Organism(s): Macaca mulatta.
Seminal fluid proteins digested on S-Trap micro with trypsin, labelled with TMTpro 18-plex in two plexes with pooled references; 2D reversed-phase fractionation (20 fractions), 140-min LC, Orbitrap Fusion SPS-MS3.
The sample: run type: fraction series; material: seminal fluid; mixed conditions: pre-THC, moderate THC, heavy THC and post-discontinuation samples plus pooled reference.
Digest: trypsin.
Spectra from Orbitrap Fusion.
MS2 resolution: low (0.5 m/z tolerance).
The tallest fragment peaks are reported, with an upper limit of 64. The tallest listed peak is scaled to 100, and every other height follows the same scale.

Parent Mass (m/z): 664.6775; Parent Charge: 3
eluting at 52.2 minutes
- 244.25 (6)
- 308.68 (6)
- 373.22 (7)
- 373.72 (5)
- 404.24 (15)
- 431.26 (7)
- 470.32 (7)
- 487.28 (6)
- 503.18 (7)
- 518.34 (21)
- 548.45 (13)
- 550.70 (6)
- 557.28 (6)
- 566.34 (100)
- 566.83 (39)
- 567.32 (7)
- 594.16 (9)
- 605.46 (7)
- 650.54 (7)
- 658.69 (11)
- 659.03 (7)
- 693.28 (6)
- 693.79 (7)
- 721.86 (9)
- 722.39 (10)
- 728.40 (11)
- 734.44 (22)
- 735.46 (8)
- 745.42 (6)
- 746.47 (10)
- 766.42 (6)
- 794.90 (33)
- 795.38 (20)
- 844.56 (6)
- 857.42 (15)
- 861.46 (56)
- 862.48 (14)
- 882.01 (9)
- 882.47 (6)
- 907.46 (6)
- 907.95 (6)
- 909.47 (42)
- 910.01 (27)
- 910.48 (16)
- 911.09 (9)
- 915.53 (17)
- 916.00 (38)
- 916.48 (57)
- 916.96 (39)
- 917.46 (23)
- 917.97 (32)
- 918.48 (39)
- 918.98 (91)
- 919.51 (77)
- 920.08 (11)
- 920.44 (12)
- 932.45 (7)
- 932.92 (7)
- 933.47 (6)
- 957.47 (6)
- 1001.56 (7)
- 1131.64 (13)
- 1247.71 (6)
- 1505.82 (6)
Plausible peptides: {"[TMTpro]-VGGPMDASVEEEGVRR": "very strong, 99%"}
PTMs: a TMTpro tag on the N-terminus
Calculated mass: 1991.0067 Da
Precursor mass error: +2.0 ppm
Bond coverage: 9 of 15
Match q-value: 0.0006
Protein: Cystatin-C (CST3, O19092)
Cleavage: one end was not made by the enzyme
Order not shown by the fragments: P4-M5, S8-E10, G13-R15
Peaks accounted for:
y(4) 2+	244.25
y(6) +EE	745.42
y(6) 2+	373.22
y(10)	1131.64
y(10) 2+	566.34
y(14) 2+	766.42
y(15) 2+ +G	794.90
b(1) +[TMTpro]-V	404.24
b(3) +GG	518.34
b(5) +PM	746.47
b(6) +D	861.46
b(7) +A	932.45
b(10) +SVE	1247.71
b(12) +EE	1505.82
b(15) 2+ +GVR	909.47
y(4)-NH3	470.32
y(7)-NH3	857.42
y(10)-H2O 2+	557.28
b(8)-H2O	1001.56
b(9)-H2O 2+	550.70
b(5)-H2O or y(6)-NH3	728.40
prec-H2O 3+	658.69
b(6) M+1	862.48